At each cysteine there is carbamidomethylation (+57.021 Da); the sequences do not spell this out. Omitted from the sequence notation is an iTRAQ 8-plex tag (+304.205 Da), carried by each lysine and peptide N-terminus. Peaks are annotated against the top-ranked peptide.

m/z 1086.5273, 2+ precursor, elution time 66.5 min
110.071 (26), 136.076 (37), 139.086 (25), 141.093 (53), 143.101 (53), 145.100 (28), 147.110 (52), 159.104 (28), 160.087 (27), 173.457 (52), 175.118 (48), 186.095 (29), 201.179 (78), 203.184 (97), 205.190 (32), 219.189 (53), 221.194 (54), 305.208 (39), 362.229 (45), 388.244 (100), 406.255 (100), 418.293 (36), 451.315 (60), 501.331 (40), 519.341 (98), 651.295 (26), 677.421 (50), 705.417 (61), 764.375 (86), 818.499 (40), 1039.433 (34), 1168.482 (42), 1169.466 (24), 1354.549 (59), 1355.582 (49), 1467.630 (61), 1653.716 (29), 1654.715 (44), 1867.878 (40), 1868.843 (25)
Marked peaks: [(175.118, "y1 +R"), (651.295, "y6"), (764.375, "y7 +I"), (1039.433, "y9 +CD"), (1168.482, "y10 +E"), (1354.549, "y11 +W"), (1467.630, "y12 +L"), (1653.716, "y13 +W"), (406.255, "b1 +T"), (519.341, "b2 +L"), (705.417, "b3 +W"), (818.499, "b4 +L"), (501.331, "b2-H2O"), (677.421, "a3"), (1654.715, "y13 M+1")]
Possible identities:
* TLWLWECDITASGCR (99%)
Modifications: only the fixed ones; Mass error: -2.1 ppm; Intensity explained: 42%; Neutral mass: 2171.040 Da

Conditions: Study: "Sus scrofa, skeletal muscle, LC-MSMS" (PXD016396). Sample origin: Sus scrofa domesticus. Experimental condition: run type: fraction series; strain: Duroc x Landrace x Large White crossbred; material: longissimus dorsi skeletal muscle; multiplexed diets: control (1.31% lysine), lysine deficiency (0.83% lysine), lysine rescue, pooled reference; fraction: 8. Peptides were generated by digestion with trypsin. Fragmentation was carried out by HCD, with Orbitrap Fusion as the instrument.